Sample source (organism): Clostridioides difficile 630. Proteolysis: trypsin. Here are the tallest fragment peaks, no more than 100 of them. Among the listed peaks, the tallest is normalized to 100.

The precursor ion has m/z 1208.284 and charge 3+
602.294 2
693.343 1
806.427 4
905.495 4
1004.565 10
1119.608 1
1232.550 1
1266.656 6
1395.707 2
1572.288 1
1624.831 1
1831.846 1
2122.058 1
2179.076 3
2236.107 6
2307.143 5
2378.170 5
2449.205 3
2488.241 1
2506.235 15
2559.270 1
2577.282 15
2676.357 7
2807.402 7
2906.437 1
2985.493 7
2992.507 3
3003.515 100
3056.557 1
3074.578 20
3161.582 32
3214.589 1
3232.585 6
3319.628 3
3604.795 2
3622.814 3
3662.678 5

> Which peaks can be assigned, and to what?
602.294 b7-H2O+ | 693.343 y7+ | 806.427 y8+ | 905.495 y9+ | 1004.565 y10+ | 1119.608 y11+ | 1266.656 y12+ | 1395.707 y13+ | 1572.288 y33-H2O++ | 1624.831 y15+ | 2122.058 y20+ | 2179.076 y21+ | 2236.107 y22+ | 2307.143 y23+ | 2378.170 y24+ | 2449.205 y25+ | 2488.241 y26-H2O+ | 2506.235 y26+ | 2559.270 y27-H2O+ | 2577.282 y27+ | 2676.357 y28+ | 2807.402 y29+ | 2906.437 y30+ | 2985.493 y31-H2O+ | 3003.515 y31+ | 3056.557 y32-H2O+ | 3074.578 y32+ | 3161.582 y33+ | 3214.589 y34-H2O+ | 3232.585 y34+ | 3319.628 y35+ | 3622.814 precursor+

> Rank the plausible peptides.
FGVSASAPVMVAGAAAGGPAAEEKTEFDVVLTDVGSSK
Reliability: 90%
Other possibilities: none close

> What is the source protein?
Large ribosomal subunit protein bL12 (rplL, Q18CE7), residues 29 to 66.